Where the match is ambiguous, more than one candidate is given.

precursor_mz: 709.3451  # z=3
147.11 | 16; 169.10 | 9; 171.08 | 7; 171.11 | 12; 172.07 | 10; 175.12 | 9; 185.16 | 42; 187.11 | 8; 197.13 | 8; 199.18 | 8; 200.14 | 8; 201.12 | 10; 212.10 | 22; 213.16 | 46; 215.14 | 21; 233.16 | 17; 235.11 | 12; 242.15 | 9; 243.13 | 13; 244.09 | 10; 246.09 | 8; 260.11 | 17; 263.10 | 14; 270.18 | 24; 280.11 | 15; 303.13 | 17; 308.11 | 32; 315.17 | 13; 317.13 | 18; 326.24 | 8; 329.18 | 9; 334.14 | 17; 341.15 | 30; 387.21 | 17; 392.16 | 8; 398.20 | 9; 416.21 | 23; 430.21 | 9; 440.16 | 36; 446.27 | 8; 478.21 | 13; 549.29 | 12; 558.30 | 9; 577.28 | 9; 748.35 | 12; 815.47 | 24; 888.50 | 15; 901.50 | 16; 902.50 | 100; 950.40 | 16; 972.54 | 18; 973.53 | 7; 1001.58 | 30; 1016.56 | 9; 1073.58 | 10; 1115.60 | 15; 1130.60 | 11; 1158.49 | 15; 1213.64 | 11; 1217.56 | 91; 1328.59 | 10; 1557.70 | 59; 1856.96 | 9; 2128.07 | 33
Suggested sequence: VLLENPNEPAVSDHFDAMK
Confidence in the match: 90%
Molecular formula: C93H144N24O31S | Precursor error: -0.7 ppm | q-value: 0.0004 | Protein match: Vinculin (NEMVEDRAFT_v1g245872, A7SKI3) | Species: Nematostella vectensis | Neutral mass: 2125.013 Da | Order not shown by the fragments: V1-L2, E4-N5, P6-E8, P9-V11, S12-D13, H14-M18
Explained peaks: 1217.56: y11 | 1557.70: y14 | 213.16: b2 | 185.16: a2 | 341.15: int. ENP | 334.14: int. FDA | 147.11: y1 | 950.40: y8 | 748.35: y6 | 1328.59: y12-H2O | 326.24: b3

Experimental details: Organism(s): Nematostella vectensis. Proteins were digested with trypsin. Mass spectrometer used: Q Exactive. These are deconvoluted peaks, so an ion of higher charge, the precursor included, can appear at its 1+ m/z.